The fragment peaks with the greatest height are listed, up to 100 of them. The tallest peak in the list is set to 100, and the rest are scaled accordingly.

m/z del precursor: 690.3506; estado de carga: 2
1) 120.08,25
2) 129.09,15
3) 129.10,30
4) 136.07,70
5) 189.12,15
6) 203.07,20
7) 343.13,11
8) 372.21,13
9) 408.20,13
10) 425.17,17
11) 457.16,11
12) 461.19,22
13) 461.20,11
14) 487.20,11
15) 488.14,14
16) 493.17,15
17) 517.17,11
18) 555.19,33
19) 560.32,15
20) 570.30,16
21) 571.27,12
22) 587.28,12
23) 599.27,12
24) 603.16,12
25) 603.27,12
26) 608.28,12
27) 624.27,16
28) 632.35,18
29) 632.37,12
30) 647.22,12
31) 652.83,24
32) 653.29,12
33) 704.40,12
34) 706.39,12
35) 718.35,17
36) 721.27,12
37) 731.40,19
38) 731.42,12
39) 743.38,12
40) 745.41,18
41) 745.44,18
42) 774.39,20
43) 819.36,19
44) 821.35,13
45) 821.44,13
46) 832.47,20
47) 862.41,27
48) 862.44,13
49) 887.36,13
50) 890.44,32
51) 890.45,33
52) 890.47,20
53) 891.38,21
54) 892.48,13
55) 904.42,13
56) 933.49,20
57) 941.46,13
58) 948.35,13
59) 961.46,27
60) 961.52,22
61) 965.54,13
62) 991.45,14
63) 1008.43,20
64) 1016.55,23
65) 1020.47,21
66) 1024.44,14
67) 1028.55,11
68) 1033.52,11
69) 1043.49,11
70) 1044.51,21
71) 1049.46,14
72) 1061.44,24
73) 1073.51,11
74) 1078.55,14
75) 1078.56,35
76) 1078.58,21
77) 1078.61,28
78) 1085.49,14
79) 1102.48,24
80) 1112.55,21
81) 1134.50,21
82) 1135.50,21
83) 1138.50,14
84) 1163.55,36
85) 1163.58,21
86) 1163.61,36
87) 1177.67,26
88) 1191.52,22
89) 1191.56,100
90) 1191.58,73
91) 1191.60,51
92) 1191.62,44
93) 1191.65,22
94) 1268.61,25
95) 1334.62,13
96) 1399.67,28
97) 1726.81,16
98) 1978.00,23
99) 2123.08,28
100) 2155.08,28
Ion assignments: y2 +LG = 189.12, y7 = 745.41, y8 +F = 892.48, y10 +GE = 1078.55, y11 +V = 1177.67, b2 +SD = 203.07, b8 = 862.41, b9 +V = 961.46, b11 +TE = 1191.56, b12^2+ +L = 652.83, b10-H2O = 1044.51, b11-H2O^2+ = 587.28, a9 = 933.49, a11 = 1163.58, immonium F = 120.08
Proposed peptide: SDVGEFRAVTELG - 0.99
Mods: none | Calculated monoisotopic mass: 1378.6729 Da | Bond coverage: 8 of 12 | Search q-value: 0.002 | Residues whose order the peaks leave open: S1-D2, G4-E5, R7-A8, T10-E11

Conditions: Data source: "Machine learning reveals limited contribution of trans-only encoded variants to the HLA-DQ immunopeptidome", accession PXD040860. This one is from Homo sapiens. Sample details: run type: fraction series; strain: IHW09023; material: HLA-homozygous B lymphoblastoid cells; medium: RPMI with 15% fetal bovine serum and sodium pyruvate; extract: HLA-DQ-bound peptides (SPVL3 antibody affinity eluate); fraction: RP-HPLC fraction 23. Digestion enzyme: none used. Run on TripleTOF 5600.